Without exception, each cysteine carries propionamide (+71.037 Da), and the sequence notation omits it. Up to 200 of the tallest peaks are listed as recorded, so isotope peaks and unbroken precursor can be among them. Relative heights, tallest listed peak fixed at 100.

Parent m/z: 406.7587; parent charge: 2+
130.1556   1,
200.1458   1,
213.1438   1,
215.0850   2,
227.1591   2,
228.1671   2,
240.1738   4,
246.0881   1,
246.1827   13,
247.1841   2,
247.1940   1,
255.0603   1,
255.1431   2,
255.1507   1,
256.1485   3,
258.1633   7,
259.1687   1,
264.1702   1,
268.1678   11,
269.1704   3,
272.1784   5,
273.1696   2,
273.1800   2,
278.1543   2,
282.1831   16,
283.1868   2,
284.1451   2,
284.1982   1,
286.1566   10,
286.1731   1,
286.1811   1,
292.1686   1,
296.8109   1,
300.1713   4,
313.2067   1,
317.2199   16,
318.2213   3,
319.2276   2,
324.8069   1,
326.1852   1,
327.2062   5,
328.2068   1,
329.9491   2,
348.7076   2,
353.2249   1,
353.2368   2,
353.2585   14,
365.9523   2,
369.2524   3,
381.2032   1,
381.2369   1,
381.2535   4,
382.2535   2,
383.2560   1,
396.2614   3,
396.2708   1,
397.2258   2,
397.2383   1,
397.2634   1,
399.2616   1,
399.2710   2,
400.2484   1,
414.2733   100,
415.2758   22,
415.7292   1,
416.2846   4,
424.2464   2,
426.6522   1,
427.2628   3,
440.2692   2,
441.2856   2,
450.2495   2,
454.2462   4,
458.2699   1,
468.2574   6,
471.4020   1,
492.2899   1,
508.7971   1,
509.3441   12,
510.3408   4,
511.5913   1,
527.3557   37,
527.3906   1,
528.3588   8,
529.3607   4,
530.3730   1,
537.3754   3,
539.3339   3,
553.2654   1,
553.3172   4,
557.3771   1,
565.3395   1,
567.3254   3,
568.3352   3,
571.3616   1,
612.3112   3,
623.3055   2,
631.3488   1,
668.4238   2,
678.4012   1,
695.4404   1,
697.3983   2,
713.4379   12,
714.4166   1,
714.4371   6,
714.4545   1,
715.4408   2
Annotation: y2 = 246.1827; y3 = 317.2199; y4 = 414.2733; y5 = 527.3557; y6 = 713.4379; b2 = 286.1566; y4-H2O = 396.2614; y6-NH3^2 = 348.7076; a2 = 258.1633; PAV internal = 268.1678; WL-CO internal = 272.1784; LPA internal = 282.1831; WL internal = 300.1713; LPAV internal = 381.2535; WLP internal = 397.2258; y2+i = 247.1841; a2+i = 259.1687; PAV internal+i = 269.1704; WL-CO internal+i = 273.1800; LPA internal+i = 283.1868; y3+i = 318.2213; LPAV internal+i = 382.2535; y4+i = 415.2758; y5+i = 528.3588; y5+2i = 529.3607; y6+i = 714.4371; y6+2i = 715.4408
Best candidate: VWLPAVK (99%)
Mods: none; Formula: C41H65N9O8; Backbone bonds with an ion: 5 of 6; Taxon: Homo sapiens; Peptide ends: one end was not made by the enzyme

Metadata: The biological material was derived from Homo sapiens. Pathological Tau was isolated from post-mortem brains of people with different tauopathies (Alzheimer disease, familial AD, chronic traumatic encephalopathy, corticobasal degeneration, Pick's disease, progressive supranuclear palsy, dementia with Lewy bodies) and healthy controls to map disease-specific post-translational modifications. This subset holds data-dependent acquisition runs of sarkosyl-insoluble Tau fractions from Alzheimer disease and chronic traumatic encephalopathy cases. Sample details: material: cerebral cortex; clinical group: Alzheimer disease; extract: sarkosyl-insoluble fraction. Peptides were produced with trypsin as the protease. Recorded on timsTOF Pro.